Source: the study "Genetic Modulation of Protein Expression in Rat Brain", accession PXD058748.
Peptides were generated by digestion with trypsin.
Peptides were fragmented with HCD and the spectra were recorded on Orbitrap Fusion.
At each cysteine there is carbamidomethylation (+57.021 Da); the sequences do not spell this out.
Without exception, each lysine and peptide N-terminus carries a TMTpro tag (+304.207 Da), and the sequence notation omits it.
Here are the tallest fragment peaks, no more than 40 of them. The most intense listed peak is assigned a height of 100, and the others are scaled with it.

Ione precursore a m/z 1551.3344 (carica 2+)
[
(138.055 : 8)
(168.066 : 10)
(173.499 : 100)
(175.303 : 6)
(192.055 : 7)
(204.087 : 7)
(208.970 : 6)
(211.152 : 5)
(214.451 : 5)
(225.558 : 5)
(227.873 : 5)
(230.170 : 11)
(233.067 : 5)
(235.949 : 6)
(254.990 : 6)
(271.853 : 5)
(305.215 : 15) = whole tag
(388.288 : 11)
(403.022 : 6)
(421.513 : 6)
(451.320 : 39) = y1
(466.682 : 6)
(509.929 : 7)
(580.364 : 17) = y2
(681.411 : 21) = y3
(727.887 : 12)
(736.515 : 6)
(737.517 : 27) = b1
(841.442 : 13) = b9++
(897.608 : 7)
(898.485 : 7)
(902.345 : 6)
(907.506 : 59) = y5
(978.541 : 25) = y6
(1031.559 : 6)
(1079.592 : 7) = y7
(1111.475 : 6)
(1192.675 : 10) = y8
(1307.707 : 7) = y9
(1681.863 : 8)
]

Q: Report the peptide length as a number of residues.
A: A total of 19 residues.

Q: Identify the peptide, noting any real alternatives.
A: KAEEEEEIDIDLTAPETEK
Match probability: 0.99